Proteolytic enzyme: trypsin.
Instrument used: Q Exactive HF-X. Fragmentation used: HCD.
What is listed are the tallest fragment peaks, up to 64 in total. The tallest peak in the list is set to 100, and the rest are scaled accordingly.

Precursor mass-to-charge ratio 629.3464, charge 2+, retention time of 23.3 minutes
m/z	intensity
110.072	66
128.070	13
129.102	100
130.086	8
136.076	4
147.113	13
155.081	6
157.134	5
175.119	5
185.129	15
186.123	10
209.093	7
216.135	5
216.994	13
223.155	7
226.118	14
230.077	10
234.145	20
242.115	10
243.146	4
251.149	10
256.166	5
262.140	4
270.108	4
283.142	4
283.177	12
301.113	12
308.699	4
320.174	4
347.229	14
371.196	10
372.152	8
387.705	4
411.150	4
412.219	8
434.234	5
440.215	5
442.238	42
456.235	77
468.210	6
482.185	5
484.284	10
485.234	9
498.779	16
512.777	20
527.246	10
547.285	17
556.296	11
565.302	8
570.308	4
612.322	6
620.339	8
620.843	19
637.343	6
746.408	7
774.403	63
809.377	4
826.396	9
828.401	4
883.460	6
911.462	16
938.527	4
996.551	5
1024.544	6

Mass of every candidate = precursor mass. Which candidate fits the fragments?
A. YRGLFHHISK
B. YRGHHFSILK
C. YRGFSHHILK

A, that is, YRGLFHHISK.

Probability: 99%
Fragment assignments: 147.113 is y1, 234.145 is y2, 347.229 is y3, 484.284 is y4, 938.527 is y8, 320.174 is b2, 637.343 is b5, 774.403 is b6, 387.705 is b6 2+, 911.462 is b7, 456.235 is b7 2+, 1024.544 is b8, 512.777 is b8 2+, 556.296 is b9 2+, 129.102 is y1-H2O, 130.086 is y1-NH3, 216.135 is y2-H2O, 547.285 is b9-H2O 2+, 746.408 is a6, 996.551 is a8, 620.339 is p-H2O 2+, 223.155 is internal HI-CO, 251.149 is internal HI, 110.072 is Imm-H, 136.076 is Imm-Y